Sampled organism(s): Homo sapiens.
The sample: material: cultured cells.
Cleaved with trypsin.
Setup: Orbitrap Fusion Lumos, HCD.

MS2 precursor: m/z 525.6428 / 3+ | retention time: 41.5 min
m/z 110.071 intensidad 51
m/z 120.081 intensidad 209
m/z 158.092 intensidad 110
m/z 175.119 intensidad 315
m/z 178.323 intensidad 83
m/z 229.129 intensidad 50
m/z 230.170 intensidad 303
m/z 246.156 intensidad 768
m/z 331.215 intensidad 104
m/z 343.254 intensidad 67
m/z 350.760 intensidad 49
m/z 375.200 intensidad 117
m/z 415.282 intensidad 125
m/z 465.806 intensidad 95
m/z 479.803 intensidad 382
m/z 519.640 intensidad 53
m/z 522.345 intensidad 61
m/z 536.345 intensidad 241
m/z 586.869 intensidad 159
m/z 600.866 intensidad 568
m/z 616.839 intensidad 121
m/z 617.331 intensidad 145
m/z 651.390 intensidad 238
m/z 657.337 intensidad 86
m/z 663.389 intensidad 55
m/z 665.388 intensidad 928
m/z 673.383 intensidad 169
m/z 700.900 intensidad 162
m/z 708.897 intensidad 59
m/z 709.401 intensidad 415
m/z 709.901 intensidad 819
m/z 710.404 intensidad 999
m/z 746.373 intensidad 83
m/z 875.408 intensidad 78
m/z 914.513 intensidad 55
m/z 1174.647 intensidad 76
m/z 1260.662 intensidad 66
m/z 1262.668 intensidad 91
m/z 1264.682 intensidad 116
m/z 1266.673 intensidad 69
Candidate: (+229.16)-LK(+229.16)EELEEAR
Posterior probability: 0.99
Other possibilities: none
PTMs: a TMT 6/10/11-plex tag on the N-terminus and a TMT 6/10/11-plex tag on K2 | Molecular formula: C63[13C]8H121N15[15N]2O22 | Theoretical neutral mass: 1573.9081 Da | Mass error: -1.0 ppm | Explained intensity: 53% | Backbone bonds with an ion: 8 of 8 | Species: Homo sapiens | Precursor neutral mass: 1573.907 Da
Peak identities:
y1-NH3 158.092
y1 175.119
y2-NH3 229.129
cleaved tag 230.170
y2 246.156
b1 343.254
b2^2 350.760
y3 375.200
b3^2 415.282
b4^2 479.803
prec-H2O^3 519.640
b5^2 536.345
b6^2 600.866
y8^2 616.839
y5 617.331
b7^2 665.388
b8^2 700.900
y6 746.373
y7 875.408